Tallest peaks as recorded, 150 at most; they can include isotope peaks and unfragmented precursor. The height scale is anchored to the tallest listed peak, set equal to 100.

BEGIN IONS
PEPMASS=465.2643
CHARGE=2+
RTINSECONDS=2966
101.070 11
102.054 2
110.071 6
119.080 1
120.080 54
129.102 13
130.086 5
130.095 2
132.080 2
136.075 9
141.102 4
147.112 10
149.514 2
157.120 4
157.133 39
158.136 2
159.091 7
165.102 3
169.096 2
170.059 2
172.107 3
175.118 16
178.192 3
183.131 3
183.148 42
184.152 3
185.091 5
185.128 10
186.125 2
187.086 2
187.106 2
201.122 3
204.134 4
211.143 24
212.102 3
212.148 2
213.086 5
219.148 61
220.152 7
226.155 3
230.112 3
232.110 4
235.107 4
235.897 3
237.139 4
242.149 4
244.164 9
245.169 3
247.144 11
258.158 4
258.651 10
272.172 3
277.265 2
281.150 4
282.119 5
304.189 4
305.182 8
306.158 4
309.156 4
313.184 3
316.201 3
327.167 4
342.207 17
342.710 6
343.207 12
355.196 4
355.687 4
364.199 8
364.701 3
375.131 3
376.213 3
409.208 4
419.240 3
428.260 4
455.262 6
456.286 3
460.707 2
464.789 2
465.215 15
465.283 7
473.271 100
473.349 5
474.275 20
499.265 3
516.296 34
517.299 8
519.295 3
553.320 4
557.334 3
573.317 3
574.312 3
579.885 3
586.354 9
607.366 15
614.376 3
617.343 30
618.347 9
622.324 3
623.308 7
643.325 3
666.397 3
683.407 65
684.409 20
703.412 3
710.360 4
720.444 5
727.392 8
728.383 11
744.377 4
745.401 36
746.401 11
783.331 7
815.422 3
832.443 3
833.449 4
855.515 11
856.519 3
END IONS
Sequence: ALQTPLMR (confidence 99%)
Modified residues: none; Calculated mass: 928.5164 Da; Share of listed intensity explained: 25%; Bond coverage: 6 of 7; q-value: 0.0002; Source protein: Malonyl-CoA decarboxylase, mitochondrial (MLYCD, O95822); Position in protein: 393-400; Protein's organism: Homo sapiens; Order not shown by the fragments: A1-L2
Interpreted peaks: 157.13 is a2 | 745.40 is y6 | 516.30 is y4 | 617.34 is y5 | 175.12 is y1 | 746.40 is y6 isotope | 728.38 is y6-NH3 | 101.07 is Imm-Q | 185.13 is b2 | 258.65 is y4++ | 618.35 is y5 isotope | 727.39 is y6-H2O | 517.30 is y4 isotope | 364.20 is y6-H2O++ | 306.16 is y2 | 327.17 is int QTP | 309.16 is int QTP-H2O | 313.18 is b3 | 364.70 is y6-H2O++ isotope | 419.24 is y3 | 499.27 is y4-NH3 | 158.14 is a2 isotope
Probably mixed in: FVPLPASAK, charge 2, m/z 465.27; its peaks: 147.11 is y1 | 247.14 is b2 | 305.18 is y3 | 473.27 is y5 | 586.35 is y6 | 683.41 is y7

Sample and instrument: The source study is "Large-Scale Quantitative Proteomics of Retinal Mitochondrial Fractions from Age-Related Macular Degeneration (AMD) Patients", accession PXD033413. Taxonomy: Homo sapiens. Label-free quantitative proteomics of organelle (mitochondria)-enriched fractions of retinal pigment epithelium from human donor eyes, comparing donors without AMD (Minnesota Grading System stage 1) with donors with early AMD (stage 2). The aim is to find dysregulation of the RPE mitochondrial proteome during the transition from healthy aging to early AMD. RPE pellets freeze/thawed, differential centrifugation to organelle-enriched fraction; surfactant cocktail extraction, precipitation, on-pellet tryptic digestion; nano-LC (65 cm C18, 180 min) Orbitrap Fusion Lumos DDA, HCD, 240k MS1 (IonStar label-free). Conditions of this sample: material: retinal pigment epithelium, organelle-enriched fraction; clinical group: no AMD (Minnesota Grading System stage 1). For digestion, trypsin was used. The data come from Orbitrap Fusion Lumos.